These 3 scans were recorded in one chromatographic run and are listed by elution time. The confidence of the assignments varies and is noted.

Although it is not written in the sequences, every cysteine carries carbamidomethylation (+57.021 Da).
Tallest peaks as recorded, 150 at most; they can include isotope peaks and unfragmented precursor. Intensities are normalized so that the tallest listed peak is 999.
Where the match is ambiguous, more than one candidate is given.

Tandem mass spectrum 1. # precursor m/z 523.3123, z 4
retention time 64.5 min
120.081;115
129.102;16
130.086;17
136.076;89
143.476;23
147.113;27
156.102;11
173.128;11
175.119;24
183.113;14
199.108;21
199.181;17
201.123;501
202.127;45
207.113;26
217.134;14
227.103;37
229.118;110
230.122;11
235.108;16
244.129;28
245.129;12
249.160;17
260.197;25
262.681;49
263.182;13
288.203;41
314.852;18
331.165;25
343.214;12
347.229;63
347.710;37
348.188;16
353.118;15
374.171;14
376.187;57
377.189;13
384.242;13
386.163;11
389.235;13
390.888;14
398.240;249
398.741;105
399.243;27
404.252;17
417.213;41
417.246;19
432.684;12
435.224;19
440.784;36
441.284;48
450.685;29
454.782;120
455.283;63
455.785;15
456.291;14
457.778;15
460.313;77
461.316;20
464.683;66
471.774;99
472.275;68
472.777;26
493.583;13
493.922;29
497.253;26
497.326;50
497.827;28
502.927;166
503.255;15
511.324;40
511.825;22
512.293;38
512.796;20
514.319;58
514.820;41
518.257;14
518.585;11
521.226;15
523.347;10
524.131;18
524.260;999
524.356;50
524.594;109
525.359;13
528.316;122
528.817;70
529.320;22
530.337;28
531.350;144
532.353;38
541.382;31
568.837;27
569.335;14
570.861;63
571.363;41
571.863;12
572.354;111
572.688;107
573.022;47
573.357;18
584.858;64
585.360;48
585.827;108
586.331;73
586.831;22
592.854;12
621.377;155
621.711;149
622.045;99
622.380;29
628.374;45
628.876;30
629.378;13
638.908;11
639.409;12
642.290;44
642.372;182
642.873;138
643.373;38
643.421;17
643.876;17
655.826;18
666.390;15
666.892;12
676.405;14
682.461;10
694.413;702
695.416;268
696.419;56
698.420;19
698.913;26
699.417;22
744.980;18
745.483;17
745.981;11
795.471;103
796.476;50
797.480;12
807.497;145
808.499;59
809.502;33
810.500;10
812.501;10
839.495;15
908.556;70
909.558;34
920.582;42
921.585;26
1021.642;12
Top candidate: no reliable match
Measured neutral mass: 2089.220 Da

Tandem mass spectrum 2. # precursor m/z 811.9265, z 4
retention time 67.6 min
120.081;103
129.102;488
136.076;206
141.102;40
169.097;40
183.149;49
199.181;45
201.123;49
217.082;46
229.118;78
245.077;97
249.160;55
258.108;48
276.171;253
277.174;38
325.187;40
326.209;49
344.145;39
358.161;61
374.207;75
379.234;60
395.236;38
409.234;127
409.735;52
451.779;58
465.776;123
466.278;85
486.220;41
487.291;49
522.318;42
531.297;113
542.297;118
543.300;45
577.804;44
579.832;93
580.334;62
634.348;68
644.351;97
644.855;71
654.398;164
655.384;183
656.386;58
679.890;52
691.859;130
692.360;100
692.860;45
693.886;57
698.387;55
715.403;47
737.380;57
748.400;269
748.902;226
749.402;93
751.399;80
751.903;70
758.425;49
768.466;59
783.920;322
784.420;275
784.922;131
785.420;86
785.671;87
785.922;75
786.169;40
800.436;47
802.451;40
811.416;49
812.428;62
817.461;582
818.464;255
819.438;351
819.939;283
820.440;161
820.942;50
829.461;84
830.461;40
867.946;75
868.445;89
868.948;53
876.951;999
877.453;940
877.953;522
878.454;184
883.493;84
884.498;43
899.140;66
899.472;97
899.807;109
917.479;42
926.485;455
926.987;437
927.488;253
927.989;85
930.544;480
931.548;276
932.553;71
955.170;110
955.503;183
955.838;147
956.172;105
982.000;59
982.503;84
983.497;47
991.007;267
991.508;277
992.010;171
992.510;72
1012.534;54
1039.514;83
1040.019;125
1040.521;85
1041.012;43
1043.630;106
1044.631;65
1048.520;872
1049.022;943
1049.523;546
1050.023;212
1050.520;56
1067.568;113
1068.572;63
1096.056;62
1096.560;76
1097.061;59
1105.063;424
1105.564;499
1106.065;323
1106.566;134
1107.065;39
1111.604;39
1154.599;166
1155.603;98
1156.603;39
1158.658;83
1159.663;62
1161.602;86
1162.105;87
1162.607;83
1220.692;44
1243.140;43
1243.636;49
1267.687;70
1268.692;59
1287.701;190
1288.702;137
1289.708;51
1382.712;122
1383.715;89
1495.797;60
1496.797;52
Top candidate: unidentified
Measured neutral mass: 3243.677 Da

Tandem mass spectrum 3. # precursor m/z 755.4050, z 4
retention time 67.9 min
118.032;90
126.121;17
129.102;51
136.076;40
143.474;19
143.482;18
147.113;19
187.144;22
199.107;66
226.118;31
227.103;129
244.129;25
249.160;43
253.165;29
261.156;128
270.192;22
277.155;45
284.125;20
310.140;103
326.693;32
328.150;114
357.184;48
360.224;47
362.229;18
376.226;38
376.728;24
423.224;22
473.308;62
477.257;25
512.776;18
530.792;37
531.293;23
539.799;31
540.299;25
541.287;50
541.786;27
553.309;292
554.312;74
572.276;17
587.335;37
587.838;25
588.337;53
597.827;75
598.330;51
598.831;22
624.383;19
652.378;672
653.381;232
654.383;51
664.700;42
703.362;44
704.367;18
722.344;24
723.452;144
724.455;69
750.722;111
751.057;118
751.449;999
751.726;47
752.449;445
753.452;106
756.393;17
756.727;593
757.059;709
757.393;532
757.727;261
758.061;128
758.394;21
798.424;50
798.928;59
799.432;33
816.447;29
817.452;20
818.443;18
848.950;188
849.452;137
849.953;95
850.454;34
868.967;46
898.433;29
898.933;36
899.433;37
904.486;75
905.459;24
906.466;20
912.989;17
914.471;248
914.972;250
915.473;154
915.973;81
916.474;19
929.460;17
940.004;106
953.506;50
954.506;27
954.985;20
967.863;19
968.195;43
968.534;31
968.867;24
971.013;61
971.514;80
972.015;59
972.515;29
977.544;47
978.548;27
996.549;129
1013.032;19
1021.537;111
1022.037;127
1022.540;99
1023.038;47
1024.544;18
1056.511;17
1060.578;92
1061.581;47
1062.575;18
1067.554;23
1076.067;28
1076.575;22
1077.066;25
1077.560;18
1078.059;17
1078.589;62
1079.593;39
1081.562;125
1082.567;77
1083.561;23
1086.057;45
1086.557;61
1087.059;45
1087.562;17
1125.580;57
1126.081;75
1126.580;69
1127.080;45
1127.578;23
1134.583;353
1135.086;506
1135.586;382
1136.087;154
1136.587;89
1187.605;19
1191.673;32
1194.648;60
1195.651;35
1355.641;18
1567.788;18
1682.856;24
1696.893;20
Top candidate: no confident match
Measured neutral mass: 3017.591 Da

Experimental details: The sample originates from Caenorhabditis elegans. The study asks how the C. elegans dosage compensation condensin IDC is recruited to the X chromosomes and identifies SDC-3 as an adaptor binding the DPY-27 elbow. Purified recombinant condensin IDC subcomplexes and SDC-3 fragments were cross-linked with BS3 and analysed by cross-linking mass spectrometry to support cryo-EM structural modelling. Conditions of this sample: treatment: BS3 cross-linking; dose: 0.5 mM BS3; extract: in-gel trypsin digest of cross-linked bands. Protease for the digest: trypsin. Instrument for these spectra: Orbitrap Ascend.